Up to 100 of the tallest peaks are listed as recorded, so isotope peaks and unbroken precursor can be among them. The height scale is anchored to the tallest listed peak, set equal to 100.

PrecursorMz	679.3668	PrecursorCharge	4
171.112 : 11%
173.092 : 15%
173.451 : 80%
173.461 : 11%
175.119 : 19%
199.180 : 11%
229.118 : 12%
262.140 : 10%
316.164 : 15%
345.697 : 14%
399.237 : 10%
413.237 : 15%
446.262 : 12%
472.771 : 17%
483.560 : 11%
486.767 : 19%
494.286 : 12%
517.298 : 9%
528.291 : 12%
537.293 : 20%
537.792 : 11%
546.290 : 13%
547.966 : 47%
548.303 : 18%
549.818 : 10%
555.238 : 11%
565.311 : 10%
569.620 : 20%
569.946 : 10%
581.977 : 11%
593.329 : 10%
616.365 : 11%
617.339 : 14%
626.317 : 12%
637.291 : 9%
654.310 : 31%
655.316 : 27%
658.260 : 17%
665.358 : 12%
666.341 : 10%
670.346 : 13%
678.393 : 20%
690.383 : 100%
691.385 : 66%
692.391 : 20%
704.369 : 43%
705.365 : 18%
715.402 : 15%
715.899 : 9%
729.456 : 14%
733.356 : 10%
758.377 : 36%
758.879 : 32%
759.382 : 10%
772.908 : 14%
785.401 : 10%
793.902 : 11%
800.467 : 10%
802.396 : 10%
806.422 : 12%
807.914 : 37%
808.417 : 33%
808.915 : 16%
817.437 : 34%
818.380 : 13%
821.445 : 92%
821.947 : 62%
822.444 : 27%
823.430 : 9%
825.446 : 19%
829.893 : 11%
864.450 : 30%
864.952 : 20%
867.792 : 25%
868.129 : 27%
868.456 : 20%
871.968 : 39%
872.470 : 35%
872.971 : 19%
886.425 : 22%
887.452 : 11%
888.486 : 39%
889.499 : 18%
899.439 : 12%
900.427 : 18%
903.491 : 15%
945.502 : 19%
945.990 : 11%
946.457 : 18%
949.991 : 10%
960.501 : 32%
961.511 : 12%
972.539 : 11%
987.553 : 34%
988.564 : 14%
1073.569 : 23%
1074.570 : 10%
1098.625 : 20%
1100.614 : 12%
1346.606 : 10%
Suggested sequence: IGKLEHFFTPDTEVIVALSAQKDR
Confidence: almost certain
Calculated monoisotopic mass: 2713.4439 Da
Mass error: -2.1 ppm
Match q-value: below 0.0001
Measured neutral mass: 2713.438 Da
Residues the ladder does not order: K3-F7, T12-E13, Q21-D23
Identified fragments:
b2	171.112
y1	175.119
int. EV	229.118
b7++	413.237
b8++	486.767
y9++	494.286
y4-H2O	528.291
b9++	537.293
b9++ M+1	537.792
y4	546.290
y15+++	547.966
y15+++ M+1	548.303
y5	617.339
y6	704.369
y13++	715.402
y13++ M+1	715.899
b13++	758.377
b13++ M+1	758.879
b13++ M+2	759.382
y14++	772.908
b14++	807.914
b14++ M+1	808.417
b14++ M+2	808.915
y7	817.437
y15++	821.445
y15++ M+1	821.947
y15++ M+2	822.444
b7	825.446
b15++	864.450
b15++ M+1	864.952
y23+++	867.792
y23+++ M+1	868.129
y23+++ M+2	868.456
y16++	871.968
y16++ M+1	872.470
y16++ M+2	872.971
y8	888.486
y17++	945.502
b8	972.539
y9	987.553
y9 M+1	988.564
b9	1073.569
b9 M+1	1074.570

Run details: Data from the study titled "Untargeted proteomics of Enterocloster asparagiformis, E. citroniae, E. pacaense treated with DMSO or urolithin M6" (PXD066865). Recorded for this sample: material: cell lysate; treatment: vehicle (DMSO); time: 4 h. Digestion was done with trypsin. The peptides were measured on Orbitrap Fusion.